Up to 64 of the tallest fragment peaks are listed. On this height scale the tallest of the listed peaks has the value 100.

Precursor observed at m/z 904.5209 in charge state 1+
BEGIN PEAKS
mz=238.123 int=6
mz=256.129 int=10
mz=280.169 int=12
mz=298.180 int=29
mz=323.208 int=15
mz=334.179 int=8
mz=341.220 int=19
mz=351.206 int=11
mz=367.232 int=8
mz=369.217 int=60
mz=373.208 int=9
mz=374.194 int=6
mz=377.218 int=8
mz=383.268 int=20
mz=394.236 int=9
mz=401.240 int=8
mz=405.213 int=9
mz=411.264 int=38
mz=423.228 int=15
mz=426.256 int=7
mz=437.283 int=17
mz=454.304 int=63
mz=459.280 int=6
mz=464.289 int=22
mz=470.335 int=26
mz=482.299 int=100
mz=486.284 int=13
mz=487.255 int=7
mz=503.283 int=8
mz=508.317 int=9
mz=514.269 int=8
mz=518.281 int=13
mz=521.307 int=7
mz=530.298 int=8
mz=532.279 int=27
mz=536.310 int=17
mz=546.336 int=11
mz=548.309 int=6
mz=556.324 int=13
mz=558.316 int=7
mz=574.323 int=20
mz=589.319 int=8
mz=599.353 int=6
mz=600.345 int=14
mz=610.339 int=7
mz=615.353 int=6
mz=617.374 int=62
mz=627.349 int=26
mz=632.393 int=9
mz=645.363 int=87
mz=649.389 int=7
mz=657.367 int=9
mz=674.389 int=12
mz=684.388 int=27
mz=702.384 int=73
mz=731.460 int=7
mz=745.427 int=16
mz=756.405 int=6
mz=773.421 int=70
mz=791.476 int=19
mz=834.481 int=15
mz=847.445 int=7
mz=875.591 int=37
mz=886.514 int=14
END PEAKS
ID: APSLLYGAL (99%)
Elemental formula: C43H69N9O12
Share of listed intensity explained: 63%
Cleavages seen: 6 of 8
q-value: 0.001
Protein match: E1A-binding protein p400 (EP400, Q96L91)
Taxon: Homo sapiens
Neutral mass: 903.514 Da
Peak identities:
  256.129 b3
  280.169 int. PSL-H2O
  298.180 int. PSL
  334.179 int. LYG
  341.220 a4
  351.206 b4-H2O
  369.217 b4
  405.213 y4-H2O
  411.264 int. PSLL
  423.228 y4
  454.304 a5
  464.289 b5-H2O
  482.299 b5
  536.310 y5
  574.323 int. PSLLY
  617.374 a6
  627.349 b6-H2O
  645.363 b6
  649.389 y6
  674.389 a7
  702.384 b7
  745.427 a8
  773.421 b8
  886.514 precursor-H2O

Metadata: Sample organism: Homo sapiens. Sample details: material: pancreatic islets; clinical group: non-diabetic donor; treatment: none (untreated); extract: HLA class I-bound peptides (W6/32 immunoprecipitation). The spectra come from peptides that were not subjected to protease digestion. These spectra were measured on timsTOF SCP.